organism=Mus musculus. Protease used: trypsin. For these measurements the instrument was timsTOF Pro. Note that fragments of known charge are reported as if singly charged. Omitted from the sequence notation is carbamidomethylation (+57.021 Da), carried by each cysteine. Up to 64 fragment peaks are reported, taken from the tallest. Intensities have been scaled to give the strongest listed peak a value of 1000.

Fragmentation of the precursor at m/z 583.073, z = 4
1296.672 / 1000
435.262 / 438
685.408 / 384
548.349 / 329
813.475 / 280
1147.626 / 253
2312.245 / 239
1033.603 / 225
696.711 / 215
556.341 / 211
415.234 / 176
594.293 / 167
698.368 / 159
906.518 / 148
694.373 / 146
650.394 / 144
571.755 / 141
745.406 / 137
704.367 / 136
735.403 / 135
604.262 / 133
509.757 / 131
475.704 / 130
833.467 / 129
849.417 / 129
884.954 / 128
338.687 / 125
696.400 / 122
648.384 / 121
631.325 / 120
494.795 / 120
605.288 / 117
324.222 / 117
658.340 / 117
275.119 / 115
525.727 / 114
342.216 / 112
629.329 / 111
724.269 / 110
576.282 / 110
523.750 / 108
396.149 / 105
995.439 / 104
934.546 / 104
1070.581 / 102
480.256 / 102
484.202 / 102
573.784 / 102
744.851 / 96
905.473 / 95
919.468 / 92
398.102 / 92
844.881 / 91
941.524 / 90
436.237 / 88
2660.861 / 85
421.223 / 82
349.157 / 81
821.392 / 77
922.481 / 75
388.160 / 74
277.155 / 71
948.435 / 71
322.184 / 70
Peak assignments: 322.18: y(2), 435.26: y(3), 548.35: y(4), 685.41: y(5), 813.48: y(6), 941.52: y(7), 1070.58: y(8), 1296.67: y(10), 698.37: y(11)++, 696.71: y(17)+++, 556.34: b(5), 934.55: b(8), 1033.60: b(9), 324.22: b(3)-NH3, 338.69: b(6)-NH3++, 484.20: int PEEQ
Call: KLVSQHLQVPEEQQHLLFR
Confidence: secure
Matched intensity: 41%
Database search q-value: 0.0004
Species: Mus musculus
Precursor neutral mass: 2328.263 Da
Stretches of unproven order: K1-L2, V3-Q5, H6-Q8, P10-E11, F18-R19